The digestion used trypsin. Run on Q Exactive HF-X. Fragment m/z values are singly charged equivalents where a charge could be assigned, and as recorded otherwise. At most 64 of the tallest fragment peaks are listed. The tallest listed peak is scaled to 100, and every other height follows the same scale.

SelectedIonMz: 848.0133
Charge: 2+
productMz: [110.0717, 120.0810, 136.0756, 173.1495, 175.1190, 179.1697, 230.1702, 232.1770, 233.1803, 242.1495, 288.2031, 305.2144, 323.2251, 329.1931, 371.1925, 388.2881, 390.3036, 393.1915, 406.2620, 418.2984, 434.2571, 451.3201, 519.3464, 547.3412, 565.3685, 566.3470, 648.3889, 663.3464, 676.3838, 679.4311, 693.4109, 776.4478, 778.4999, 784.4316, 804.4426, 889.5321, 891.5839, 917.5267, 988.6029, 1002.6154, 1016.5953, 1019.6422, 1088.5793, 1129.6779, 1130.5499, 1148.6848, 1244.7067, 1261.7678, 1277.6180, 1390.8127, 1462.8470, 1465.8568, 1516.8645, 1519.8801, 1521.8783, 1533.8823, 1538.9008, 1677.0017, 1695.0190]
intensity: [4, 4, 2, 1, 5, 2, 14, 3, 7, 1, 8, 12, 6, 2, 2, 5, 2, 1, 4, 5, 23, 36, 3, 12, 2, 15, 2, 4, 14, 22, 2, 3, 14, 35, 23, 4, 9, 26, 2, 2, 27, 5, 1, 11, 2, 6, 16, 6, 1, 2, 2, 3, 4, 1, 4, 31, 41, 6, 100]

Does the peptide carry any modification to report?
Modified: yes (a TMTpro tag on the N-terminus and a TMTpro tag on K9).

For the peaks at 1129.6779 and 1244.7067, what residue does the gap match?
Measured gap 115.0288 versus residue mass 115.0269: a match to aspartate (D).

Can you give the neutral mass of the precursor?
The value is 1694.012 Da, the product of (m/z − 1.00728) and 2.

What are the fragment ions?
y1 +K[TMTpro]	451.3201
y2 +D	566.3470
y3 +L	679.4311
y4 +V	778.4999
y5 +L	891.5839
y6 +Q	1019.6422
y7 +E	1148.6848
y8 +I	1261.7678
b1 +[TMTpro]-E	434.2571
b2 +I	547.3412
b3 +E	676.3838
b4 +Q	804.4426
b5 +L	917.5267
b6 +V	1016.5953
b7 +L	1129.6779
b8 +D	1244.7067
y6-17	1002.6154
a1	406.2620
a2	519.3464
a3	648.3889
a4	776.4478
a5	889.5321
a6	988.6029
parent	1695.0190
int. QL	242.1495
int. IEQ	371.1925
whole tag	305.2144

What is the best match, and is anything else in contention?
[TMTpro]-EIEQLVLDK[TMTpro] 0.99

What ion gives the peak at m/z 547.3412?
It is b2 at m/z 547.3412: the first 2 residues (EI), charge 1+.